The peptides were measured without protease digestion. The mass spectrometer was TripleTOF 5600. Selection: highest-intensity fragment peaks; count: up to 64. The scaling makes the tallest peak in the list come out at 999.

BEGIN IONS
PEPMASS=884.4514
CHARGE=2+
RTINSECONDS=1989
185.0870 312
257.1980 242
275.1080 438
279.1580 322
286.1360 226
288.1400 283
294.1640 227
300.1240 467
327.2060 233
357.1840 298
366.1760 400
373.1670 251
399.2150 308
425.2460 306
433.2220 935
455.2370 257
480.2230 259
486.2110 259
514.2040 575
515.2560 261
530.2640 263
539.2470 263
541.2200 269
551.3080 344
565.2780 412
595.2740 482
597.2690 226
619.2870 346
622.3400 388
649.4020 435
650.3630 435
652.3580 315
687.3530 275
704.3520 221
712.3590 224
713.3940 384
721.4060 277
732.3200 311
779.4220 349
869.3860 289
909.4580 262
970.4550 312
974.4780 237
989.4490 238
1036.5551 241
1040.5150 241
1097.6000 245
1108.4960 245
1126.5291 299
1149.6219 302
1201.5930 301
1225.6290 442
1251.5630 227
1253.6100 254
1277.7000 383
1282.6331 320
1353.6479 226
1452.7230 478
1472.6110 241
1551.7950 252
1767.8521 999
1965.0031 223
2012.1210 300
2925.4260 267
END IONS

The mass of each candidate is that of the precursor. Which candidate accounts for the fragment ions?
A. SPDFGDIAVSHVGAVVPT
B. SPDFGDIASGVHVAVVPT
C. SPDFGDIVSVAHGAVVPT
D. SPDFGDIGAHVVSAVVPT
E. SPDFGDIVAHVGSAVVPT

Answer: A
Matched ions (b and y): 13 for A, 9 for B, 10 for C, 9 for D and 9 for E.

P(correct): 99%
Fragment matches: 185.0870: b2 | 286.1360: int. GDI | 300.1240: b3 | 327.2060: int. VGAV | 357.1840: int. GDIA | 486.2110: b5-H2O | 652.3580: y14-H2O^2+ | 732.3200: b7 | 779.4220: y8 | 989.4490: b10 | 1036.5551: y11 | 1108.4960: b11-H2O | 1126.5291: b11 | 1149.6219: y12 | 1225.6290: b12 | 1282.6331: b13 | 1353.6479: b14 | 1452.7230: b15 | 1551.7950: b16